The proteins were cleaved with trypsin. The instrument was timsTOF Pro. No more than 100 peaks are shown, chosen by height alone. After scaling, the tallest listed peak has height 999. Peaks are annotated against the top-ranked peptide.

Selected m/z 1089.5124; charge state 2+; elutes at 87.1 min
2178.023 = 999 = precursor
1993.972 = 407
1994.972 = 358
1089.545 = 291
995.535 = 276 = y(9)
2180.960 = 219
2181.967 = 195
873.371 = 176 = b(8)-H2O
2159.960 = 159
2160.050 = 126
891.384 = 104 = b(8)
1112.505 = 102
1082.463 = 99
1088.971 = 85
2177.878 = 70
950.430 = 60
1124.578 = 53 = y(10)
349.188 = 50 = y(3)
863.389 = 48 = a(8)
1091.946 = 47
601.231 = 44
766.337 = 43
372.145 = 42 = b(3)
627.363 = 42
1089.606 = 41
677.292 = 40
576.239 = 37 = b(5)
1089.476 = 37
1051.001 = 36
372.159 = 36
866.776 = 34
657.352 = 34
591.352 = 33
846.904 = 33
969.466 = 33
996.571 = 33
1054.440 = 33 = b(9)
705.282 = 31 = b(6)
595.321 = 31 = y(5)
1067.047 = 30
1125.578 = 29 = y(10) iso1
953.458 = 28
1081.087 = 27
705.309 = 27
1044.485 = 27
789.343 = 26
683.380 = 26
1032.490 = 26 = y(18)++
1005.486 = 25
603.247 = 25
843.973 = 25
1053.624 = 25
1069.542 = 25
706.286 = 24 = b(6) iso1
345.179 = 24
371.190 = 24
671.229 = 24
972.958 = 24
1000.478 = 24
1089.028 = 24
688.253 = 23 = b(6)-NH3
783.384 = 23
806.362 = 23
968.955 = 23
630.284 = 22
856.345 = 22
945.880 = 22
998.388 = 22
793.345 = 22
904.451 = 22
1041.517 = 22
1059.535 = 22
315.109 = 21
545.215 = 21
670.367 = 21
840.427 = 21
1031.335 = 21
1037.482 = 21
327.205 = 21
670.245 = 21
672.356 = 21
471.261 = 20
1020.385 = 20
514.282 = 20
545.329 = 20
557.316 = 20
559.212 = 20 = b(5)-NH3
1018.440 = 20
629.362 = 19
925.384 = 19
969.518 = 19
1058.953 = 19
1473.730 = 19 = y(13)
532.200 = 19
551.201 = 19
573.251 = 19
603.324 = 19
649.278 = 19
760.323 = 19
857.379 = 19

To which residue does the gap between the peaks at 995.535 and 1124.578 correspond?
The residue mass of glutamate (E) is 129.043, which matches the gap of 129.043.

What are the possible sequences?
1. NQEFGESVYEPGFVFVMAK (confidence 0.99)